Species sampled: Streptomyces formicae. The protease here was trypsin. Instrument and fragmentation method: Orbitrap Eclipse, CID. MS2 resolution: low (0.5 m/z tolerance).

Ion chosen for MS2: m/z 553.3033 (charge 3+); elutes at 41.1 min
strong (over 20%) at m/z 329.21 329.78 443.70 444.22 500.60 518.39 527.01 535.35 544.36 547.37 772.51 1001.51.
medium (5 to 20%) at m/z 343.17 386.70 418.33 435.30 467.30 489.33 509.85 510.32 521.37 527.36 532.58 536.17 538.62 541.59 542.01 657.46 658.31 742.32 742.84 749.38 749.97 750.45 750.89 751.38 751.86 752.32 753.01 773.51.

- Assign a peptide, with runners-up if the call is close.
  * (tmtpro)-LAPADNDGTRPAR - 0.99

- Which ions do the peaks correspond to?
  y6++ at 329.21; y3+ at 343.17; y7++ at 386.70; b1+ at 418.33; y8++ or b6++ at 443.70; b2+ at 489.33; precursor-H2O+++ at 547.37; b10++ at 658.31; b12++ at 742.32; b5+ or y7+ at 772.51; y9+ or b7+ at 1001.51

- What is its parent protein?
  Beta-glucosidase (KY5_2472c, A0A291Q6S7), residues 742 to 754.

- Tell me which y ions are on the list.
  y3, y6 and y7.

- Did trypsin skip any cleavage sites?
  Zero missed sites.